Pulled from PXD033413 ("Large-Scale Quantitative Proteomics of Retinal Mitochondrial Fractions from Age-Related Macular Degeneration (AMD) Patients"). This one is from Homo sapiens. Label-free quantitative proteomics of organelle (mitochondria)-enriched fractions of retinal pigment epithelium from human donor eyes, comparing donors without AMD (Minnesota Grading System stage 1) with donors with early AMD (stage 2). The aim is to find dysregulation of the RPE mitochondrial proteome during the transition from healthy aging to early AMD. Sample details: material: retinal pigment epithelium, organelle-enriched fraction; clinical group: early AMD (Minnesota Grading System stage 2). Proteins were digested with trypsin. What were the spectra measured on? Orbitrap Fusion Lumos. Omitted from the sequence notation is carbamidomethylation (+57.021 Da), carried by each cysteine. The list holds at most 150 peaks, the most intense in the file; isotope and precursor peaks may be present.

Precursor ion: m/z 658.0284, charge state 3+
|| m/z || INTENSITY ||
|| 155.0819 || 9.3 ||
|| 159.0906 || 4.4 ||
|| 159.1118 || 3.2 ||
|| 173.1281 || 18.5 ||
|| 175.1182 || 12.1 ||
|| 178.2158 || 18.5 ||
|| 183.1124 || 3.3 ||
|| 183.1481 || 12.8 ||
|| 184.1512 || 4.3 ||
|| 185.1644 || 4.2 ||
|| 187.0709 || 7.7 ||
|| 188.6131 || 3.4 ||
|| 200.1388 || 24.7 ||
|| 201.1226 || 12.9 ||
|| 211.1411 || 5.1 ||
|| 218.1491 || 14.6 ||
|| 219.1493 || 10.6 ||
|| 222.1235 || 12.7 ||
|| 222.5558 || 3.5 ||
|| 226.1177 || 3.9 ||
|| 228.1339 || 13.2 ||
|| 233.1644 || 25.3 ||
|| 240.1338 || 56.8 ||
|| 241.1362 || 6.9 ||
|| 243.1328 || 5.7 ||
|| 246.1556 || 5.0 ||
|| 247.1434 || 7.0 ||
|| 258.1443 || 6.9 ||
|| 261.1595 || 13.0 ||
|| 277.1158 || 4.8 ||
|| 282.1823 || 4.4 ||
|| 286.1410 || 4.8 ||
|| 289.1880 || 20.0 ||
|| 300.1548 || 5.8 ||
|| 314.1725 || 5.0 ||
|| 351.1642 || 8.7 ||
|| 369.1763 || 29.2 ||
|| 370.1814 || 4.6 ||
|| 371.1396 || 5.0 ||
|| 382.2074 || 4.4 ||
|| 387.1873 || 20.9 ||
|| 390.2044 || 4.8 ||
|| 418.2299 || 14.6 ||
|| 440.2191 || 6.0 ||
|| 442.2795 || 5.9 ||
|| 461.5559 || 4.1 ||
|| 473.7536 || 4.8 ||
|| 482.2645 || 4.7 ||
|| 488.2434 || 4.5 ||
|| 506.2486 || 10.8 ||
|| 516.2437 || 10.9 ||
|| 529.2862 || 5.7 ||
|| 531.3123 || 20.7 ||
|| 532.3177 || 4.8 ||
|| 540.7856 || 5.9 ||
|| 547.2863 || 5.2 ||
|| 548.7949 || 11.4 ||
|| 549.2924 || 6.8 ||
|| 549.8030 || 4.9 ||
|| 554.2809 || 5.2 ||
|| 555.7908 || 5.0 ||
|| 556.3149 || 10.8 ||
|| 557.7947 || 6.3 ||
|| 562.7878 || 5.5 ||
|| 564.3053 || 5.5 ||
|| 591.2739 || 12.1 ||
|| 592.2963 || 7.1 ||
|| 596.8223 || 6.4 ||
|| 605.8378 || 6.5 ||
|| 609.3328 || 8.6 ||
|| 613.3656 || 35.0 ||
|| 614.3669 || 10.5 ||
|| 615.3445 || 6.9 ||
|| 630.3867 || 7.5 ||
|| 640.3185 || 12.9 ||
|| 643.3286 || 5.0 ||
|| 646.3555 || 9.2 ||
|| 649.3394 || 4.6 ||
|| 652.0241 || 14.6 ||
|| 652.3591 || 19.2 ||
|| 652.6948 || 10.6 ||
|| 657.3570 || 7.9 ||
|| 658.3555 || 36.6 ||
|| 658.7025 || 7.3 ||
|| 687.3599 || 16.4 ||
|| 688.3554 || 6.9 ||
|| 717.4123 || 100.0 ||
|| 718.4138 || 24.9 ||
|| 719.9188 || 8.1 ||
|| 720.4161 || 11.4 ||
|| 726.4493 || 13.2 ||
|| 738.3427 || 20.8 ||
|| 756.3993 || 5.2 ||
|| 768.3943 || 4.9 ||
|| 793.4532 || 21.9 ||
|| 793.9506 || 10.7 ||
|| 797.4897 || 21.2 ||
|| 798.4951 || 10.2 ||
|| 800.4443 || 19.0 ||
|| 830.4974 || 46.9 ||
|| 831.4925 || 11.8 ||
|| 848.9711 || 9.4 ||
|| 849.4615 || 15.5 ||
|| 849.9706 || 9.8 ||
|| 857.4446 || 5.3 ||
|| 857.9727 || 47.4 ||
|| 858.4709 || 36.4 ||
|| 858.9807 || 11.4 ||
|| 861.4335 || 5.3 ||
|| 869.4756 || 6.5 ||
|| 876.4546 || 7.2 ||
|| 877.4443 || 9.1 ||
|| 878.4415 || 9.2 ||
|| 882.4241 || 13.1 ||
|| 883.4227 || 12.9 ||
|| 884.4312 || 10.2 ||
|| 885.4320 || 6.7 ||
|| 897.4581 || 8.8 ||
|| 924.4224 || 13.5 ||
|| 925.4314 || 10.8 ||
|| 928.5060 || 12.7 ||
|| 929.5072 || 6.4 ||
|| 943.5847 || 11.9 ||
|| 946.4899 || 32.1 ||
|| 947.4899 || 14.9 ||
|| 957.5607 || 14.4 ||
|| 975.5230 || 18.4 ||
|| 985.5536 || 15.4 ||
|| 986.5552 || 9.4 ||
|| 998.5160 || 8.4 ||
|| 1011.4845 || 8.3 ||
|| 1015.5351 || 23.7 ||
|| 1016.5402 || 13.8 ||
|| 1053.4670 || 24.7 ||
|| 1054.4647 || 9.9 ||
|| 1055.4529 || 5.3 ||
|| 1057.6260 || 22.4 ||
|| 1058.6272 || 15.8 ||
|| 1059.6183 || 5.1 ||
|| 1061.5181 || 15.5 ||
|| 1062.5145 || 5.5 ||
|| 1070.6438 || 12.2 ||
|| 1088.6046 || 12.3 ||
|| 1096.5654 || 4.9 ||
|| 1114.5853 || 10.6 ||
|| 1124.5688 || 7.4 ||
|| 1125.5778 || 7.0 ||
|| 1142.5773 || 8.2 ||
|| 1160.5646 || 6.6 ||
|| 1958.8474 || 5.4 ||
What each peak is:
y2 218.1491
y3 289.1880
y4 418.2299
y5 531.3123
y6 630.3867
y7 717.4123
y8 830.4974
y9 943.5847
y10 1057.6260
y14++ 719.9188
y15++ 793.4532
y16++ 857.9727
b2 258.1443
b3 387.1873
b5 591.2739
b10 1142.5773
y2-H2O 200.1388
y2-NH3 201.1226
y6-NH3 613.3656
y16-H2O++ 848.9711
y16-NH3++ 849.4615
b2-H2O 240.1338
b3-H2O 369.1763
b4-H2O 516.2437
b8-H2O 897.4581
b9-H2O 1011.4845
b9-H2O++ 506.2486
b10-H2O 1124.5688
b10-H2O++ 562.7878
a10 1114.5853
parent-H2O+++ 652.0241
parent-NH3+++ 652.3591
int D(-18.01)K 226.1177
int NL 228.1339
int LE 243.1328
int EF 277.1158
int LEA 314.1725
int GD(-18.01)KV 382.2074
b2-H2O M+1 241.1362
b3-H2O M+1 370.1814
y5 M+1 532.3177
y6-NH3 M+1 614.3669
parent-NH3+++ M+1 652.6948
y7 M+1 718.4138
y14++ M+1 720.4161
y15++ M+1 793.9506
y16-NH3++ M+1 849.9706
y16++ M+1 858.4709
y10 M+1 1058.6272
b10-H2O M+1 1125.5778
Top candidate: EKEFGD(-18.01)KVNLLSVLEAAK - 0.85
Modified residues: dehydration on D6
Formula: C89H146N22O28
Mass error: -2.2 ppm
Matched intensity: 47%
Cleavages seen: 13 of 17
Protein: Peroxiredoxin-like 2A (PRXL2A, Q9BRX8)
Organism: Homo sapiens
Stretches of unproven order: E1-K2, D6-V8, A17-K18